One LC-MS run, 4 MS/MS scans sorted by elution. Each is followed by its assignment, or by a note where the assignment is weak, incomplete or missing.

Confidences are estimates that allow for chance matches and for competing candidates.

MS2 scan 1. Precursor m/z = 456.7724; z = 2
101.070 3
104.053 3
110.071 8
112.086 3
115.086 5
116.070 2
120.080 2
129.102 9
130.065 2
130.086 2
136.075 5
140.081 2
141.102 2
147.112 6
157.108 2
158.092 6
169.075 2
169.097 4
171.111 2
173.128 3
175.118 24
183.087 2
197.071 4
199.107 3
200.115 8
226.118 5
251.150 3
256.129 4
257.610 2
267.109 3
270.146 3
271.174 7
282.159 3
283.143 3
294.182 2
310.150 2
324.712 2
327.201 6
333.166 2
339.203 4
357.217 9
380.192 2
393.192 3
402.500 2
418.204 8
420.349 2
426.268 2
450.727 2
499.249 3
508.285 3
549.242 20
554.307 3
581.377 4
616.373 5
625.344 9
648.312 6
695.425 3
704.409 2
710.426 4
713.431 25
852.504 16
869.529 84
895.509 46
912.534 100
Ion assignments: -
Sequence: unidentified

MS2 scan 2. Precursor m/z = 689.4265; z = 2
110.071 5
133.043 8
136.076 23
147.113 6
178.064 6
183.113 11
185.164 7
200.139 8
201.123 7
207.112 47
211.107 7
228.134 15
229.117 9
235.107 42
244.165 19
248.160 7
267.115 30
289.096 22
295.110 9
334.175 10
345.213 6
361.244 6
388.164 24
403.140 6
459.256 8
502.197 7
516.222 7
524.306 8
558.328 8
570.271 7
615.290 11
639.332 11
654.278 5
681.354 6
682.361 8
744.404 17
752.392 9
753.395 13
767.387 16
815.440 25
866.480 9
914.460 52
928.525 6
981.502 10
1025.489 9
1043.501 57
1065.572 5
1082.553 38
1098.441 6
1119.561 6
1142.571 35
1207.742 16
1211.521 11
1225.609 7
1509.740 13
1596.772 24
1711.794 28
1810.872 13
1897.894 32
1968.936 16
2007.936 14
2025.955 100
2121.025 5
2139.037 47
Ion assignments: -
Sequence: no reliable match

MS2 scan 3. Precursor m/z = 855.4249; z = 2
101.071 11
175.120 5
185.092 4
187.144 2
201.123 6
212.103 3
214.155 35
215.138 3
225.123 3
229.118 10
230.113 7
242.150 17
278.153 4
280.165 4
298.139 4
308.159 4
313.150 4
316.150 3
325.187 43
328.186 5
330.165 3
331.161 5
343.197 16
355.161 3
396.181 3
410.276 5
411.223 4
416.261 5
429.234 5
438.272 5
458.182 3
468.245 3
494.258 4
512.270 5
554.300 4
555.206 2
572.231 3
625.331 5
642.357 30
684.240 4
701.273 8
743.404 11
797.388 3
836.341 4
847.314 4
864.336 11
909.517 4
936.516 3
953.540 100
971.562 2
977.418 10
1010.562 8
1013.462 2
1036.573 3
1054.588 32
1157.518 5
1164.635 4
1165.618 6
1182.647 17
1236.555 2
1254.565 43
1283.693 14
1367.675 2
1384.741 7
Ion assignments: -
Sequence: no reliable match

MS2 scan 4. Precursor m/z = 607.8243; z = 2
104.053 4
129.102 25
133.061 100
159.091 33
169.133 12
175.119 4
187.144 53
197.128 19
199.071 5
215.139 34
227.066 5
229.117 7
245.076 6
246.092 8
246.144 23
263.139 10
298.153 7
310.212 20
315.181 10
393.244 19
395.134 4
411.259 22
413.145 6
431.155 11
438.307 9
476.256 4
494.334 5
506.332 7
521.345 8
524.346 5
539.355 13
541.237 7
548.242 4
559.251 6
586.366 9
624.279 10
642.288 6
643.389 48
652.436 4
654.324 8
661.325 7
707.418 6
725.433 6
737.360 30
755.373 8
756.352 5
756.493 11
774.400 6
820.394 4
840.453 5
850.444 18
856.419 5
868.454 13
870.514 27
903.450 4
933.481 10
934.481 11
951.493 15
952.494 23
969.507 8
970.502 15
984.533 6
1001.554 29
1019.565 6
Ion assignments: -
Sequence: none found

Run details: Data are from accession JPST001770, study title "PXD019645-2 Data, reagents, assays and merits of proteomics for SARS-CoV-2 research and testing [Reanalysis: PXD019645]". For digestion, trypsin was used. The instrument used was Orbitrap Fusion Lumos.